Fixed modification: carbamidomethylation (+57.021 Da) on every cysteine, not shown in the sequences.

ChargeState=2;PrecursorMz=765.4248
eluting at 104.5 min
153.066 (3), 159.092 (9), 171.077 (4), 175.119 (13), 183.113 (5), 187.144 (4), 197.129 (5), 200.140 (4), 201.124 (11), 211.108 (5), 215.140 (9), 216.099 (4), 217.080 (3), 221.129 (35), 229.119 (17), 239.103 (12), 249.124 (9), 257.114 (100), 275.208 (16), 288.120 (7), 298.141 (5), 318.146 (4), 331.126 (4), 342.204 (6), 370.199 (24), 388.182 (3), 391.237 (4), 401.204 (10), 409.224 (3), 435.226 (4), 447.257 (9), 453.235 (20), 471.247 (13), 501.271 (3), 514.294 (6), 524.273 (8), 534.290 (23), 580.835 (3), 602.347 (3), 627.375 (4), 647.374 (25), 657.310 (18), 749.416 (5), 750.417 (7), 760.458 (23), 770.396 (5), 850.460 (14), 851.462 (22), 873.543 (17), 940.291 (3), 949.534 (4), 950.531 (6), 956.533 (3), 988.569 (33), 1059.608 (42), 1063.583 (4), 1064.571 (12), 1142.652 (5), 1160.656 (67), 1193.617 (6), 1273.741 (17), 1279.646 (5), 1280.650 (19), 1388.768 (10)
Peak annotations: 275.208 y2 +KK | 447.257 y4 +GD | 534.290 y5 +S | 647.374 y6 +L | 760.458 y7 +I | 873.543 y8 +I | 988.569 y9 +D | 1059.608 y10 +A | 1160.656 y11 +T | 580.835 y11++ | 1273.741 y12 +I | 1388.768 y13 +D | 257.114 b2 +(+42.01)-VD | 370.199 b3 +I | 471.247 b4 +T | 657.310 b6 +AD | 770.396 b7 +I | 1142.652 y11-H2O | 239.103 b2-H2O | 453.235 b4-H2O | 524.273 b5-H2O | 229.119 a2 | 342.204 a3 | 183.113 internal-LS-H2O | 187.144 internal-IT-CO | 197.129 internal-IT-H2O | 201.124 internal-LS | 215.140 internal-IT | 288.120 internal-TAD | 388.182 internal-SGDK | 401.204 internal-DITA
Best hit: (+42.01)-VDITADIILSGDKK
Estimated confidence: good
Precursor error: +0.1 ppm
Explained intensity: 70%
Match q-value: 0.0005
Order not fixed by the main ion series: G11-D12

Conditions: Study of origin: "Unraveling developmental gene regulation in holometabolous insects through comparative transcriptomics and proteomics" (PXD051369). In terms of species, the sample is from Bombyx mori. The sample: material: whole animal; time: egg, freshly laid (white); stage: egg. Peptides were generated by digestion with trypsin. Acquired on Orbitrap Exploris 480 with HCD.